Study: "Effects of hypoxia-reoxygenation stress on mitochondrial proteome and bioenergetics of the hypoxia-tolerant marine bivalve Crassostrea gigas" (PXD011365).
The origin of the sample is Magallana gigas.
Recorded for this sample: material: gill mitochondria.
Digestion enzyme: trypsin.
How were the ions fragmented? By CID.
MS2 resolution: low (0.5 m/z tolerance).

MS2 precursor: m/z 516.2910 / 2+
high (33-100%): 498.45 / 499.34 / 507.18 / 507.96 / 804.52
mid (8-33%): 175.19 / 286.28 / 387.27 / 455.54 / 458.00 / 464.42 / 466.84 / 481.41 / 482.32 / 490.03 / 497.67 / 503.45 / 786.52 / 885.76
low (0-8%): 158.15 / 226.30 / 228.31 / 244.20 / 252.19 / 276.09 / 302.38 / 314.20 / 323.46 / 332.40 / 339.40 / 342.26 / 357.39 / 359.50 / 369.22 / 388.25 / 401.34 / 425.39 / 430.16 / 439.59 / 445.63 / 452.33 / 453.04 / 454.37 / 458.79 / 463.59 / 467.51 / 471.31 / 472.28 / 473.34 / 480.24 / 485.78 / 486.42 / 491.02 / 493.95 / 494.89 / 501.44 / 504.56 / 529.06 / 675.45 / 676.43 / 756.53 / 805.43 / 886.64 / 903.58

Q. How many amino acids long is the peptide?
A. Residue count: 9.

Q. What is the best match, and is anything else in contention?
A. VKEGDKVEK
Chance of being right: 0.99

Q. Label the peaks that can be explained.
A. b_2 = 228.31 | b_3-H2O = 339.40 | y_8-H2O++ = 458.00 | y_8++ = 466.84 | y_4-NH3 = 486.42 | y_4 = 503.45 | precursor-H2O++ = 507.18 | y_6 = 675.45 | y_6 M+1 = 676.43 | b_7 = 756.53 | y_7-H2O = 786.52 | y_7 = 804.52 | y_7 M+1 = 805.43 | b_8 = 885.76 | b_8 M+1 = 886.64

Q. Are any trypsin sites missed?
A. n = 2; after K2 and K6.

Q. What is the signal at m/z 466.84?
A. m/z 466.84 is y_8++: the last 8 residues (KEGDKVEK), charge 2+.